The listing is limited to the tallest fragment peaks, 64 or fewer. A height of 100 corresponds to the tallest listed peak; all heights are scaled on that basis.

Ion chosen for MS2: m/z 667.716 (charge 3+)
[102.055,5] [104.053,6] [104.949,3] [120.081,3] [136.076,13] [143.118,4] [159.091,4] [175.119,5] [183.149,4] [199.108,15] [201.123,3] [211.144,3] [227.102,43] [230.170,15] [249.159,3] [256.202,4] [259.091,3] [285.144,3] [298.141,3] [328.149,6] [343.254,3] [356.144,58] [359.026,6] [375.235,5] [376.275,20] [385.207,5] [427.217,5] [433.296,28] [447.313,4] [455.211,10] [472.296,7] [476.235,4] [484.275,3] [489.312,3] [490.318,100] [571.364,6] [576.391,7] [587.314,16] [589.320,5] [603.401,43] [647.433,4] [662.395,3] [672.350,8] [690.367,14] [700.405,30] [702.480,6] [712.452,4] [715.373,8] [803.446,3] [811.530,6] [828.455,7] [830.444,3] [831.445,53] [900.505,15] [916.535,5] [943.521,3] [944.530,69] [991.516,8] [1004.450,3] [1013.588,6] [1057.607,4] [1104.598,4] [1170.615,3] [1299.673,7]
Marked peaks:
  102.06 immonium E
  104.05 immonium M
  183.15 internal-LP-CO
  199.11 internal-PE-CO
  211.14 internal-LP
  227.10 internal-PE
  230.17 whole tag
  259.09 internal-EE
  343.25 b1
  356.14 internal-PEE
  376.28 y1
  433.30 y2
  455.21 internal-PEEV
  472.30 b2
  490.32 y3
  571.36 b3
  603.40 y4
  700.41 b4
  803.45 a5
  831.45 b5
  916.54 a6
  943.52 y7-NH3
  944.53 b6
  1057.61 y8
  1170.62 b8
  1299.67 b9
First choice: [TMT6plex]-IEVEMLPEEVLGGK[TMT6plex] - confident, 99%
Modified residues: a TMT 6/10/11-plex tag on the N-terminus and a TMT 6/10/11-plex tag on K14; Chemical formula: C84[13C]8H155N17[15N]2O27S; Calculated monoisotopic mass: 2000.1270 Da; Cleavages seen: 12 of 13; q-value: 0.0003; Measured neutral mass: 2000.126 Da; Stretches of unproven order: P7-E8

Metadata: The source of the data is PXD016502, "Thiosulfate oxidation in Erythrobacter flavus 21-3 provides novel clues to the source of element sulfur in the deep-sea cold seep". The sample under study is from Qipengyuania flava. The study asks how the cold-seep bacterium Erythrobacter flavus 21-3, which lacks the Sox complex, oxidises thiosulfate and makes zero-valent sulfur. TMT proteomics compared cells grown in 2216E medium with or without 40 mM thiosulfate, harvested at 18 h and 36 h, in three biological replicates. Candidate genes were then tested with knockout mutants. Digested with trypsin. Instrument used: Q Exactive Plus. Fragmentation used: HCD.